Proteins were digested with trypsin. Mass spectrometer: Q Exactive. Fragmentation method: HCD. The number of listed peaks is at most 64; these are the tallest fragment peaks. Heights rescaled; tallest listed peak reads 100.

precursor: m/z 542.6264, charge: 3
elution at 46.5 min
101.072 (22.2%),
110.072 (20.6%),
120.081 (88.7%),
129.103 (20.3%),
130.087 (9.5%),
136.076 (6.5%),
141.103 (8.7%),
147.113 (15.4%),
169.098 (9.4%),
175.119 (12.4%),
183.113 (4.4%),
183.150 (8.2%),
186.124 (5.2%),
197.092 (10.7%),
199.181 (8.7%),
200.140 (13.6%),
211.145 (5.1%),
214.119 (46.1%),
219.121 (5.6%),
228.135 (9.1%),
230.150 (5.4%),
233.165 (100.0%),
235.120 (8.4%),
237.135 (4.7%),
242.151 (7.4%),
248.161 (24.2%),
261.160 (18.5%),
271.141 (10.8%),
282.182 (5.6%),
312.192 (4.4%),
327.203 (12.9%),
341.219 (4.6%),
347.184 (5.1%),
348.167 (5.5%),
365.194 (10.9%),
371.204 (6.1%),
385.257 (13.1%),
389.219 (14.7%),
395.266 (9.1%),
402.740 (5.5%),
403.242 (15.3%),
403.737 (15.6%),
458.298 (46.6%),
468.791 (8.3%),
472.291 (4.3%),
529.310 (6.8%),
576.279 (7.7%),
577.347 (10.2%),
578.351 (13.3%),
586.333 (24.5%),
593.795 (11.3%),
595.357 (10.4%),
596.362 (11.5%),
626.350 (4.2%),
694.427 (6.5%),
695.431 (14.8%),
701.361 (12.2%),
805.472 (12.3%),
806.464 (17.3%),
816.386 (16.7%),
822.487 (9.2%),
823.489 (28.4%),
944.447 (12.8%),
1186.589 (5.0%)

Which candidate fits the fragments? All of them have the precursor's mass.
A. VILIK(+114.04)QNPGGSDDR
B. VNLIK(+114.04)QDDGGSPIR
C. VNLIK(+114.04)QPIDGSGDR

Choice B (VNLIK(+114.04)QDDGGSPIR).

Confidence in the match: 0.99
Annotation: 101.072 imm Q | 175.119 y1 | 186.124 a2 | 197.092 b2-17 | 214.119 b2 | 228.135 y4-17^2 | 327.203 b3 | 341.219 int. NLI | 385.257 y3 | 472.291 y4 | 529.310 y5 | 586.333 y6 | 593.795 y10^2 | 701.361 y7 | 816.386 y8 | 944.447 y9 | 1186.589 y10
Likely also present: FIQVHPITK [z=2] - 147.113 y1 | 248.161 y2 | 261.160 b2 | 389.219 b3 | 458.298 y4 | 595.357 y5 | 694.427 y6 | 822.487 y7